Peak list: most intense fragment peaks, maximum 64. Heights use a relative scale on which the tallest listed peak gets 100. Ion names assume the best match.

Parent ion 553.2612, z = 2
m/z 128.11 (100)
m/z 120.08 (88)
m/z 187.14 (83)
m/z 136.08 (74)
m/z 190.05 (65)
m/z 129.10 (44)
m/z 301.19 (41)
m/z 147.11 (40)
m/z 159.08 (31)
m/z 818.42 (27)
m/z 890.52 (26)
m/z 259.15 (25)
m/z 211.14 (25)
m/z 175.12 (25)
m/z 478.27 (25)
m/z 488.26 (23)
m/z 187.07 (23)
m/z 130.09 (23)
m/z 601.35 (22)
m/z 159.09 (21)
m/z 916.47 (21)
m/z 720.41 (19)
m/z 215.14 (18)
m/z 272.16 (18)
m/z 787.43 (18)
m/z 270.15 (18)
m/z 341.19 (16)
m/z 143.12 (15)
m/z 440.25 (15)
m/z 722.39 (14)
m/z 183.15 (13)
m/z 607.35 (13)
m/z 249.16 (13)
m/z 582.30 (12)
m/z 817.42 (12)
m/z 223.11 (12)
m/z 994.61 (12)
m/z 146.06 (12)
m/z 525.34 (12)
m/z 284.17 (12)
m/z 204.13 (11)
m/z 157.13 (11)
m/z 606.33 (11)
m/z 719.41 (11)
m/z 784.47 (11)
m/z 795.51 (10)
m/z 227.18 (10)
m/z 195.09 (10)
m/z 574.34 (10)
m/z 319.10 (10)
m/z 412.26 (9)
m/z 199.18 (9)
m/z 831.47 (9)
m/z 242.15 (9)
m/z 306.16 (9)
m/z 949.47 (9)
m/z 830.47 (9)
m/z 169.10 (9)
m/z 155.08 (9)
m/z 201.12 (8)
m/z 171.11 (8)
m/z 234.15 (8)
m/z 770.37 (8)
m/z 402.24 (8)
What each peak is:
ion	m/z
immonium F	120.08
b1	190.05
y1-H2O	129.10
y1	147.11
y4	488.26
y1-NH3	130.09
y5	601.35
immonium W	159.09
y7	916.47
y6	787.43
y3	341.19
y2	284.17
b2	319.10
Potential peptides:
- [+42.0106]-M[+15.9949]EWLFGHK: 0.99
PTMs: acetylation on the N-terminus and oxidation on M1; Error: +1.4 ppm; Explained intensity: 30%; Cleavages seen: 7 of 7; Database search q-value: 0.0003; Protein: Charged multivesicular body protein 2a (A0A8R2AIF4); Residues: 2-9

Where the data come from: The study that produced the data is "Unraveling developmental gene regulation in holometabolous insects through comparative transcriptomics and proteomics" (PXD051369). Sample origin: Bombyx mori. The digestion used trypsin. Precursors were fragmented using HCD; instrument: Orbitrap Exploris 480.